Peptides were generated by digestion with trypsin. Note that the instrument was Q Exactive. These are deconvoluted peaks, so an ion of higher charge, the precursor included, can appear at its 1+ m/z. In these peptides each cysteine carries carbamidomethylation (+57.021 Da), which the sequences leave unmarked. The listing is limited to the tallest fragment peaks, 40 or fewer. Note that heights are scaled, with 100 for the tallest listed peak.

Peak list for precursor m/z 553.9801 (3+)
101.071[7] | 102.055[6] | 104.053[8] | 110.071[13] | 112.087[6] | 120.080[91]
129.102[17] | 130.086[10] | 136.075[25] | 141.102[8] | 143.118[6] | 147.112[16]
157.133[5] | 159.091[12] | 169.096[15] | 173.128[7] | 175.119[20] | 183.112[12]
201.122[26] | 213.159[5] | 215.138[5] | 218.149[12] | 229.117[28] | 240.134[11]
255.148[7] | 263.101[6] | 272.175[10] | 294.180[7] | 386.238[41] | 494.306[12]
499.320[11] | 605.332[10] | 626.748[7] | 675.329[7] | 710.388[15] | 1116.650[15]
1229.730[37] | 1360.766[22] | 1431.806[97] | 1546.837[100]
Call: IDAMIELLRPYGIR [secure]
Mods: none; Molecular formula: C75H126N20O20S; Theoretical neutral mass: 1658.9178 Da; Precursor error: +0.4 ppm; Bonds covered: 8 of 13; Precursor neutral mass: 1658.918 Da; Order not fixed by the main ion series: L7-R9, P10-I13
Peak labels: y1 = 175.119; y5 = 605.332; y8^2 = 494.306; y9 = 1116.650; y10 = 1229.730; y11 = 1360.766; y12 = 1431.806; y13 = 1546.837; b2 = 229.117; a2 = 201.122; E immonium = 102.055; M immonium = 104.053; R-NH3 immonium = 112.087; Y immonium = 136.075